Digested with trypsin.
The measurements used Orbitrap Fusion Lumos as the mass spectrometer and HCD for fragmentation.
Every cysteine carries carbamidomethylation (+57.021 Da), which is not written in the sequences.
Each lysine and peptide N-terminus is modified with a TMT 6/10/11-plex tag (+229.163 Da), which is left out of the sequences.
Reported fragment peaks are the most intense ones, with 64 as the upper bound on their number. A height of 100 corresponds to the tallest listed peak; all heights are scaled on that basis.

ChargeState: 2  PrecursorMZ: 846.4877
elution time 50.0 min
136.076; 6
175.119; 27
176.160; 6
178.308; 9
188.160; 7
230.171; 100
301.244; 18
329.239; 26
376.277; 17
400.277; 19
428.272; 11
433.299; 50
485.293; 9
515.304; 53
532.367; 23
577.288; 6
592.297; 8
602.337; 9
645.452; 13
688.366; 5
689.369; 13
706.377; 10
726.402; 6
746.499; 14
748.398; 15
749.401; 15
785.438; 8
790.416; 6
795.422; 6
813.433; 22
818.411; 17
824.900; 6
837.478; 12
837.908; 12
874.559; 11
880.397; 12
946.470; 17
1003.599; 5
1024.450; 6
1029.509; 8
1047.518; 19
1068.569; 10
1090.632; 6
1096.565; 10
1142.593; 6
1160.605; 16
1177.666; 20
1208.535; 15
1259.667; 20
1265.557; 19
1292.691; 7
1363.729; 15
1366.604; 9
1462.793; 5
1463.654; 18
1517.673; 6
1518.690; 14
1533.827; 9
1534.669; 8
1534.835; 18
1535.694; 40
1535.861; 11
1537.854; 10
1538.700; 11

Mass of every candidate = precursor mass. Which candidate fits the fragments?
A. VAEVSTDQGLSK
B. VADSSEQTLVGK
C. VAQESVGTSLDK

Best fit: B

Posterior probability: 99%
Fragment assignments: 230.171 = tag ion | 515.304 = b(3) | 433.299 = y(2) | 329.239 = b(1) | 532.367 = y(3) | 1259.667 = b(10) | 1177.666 = y(9) | 400.277 = b(2) | 1047.518 = b(8) | 301.244 = a(1) | 376.277 = y(1) | 818.411 = b(6) | 946.470 = b(7) | 1160.605 = b(9) | 1363.729 = y(11) | 746.499 = y(5) | 645.452 = y(4) | 689.369 = b(5) | 837.478 = precursor-18^2+ | 874.559 = y(6) | 602.337 = b(4) | 1029.509 = b(8)-18 | 1292.691 = y(10) | 790.416 = a(6) | 1090.632 = y(8) | 1142.593 = b(9)-18 | 1003.599 = y(7)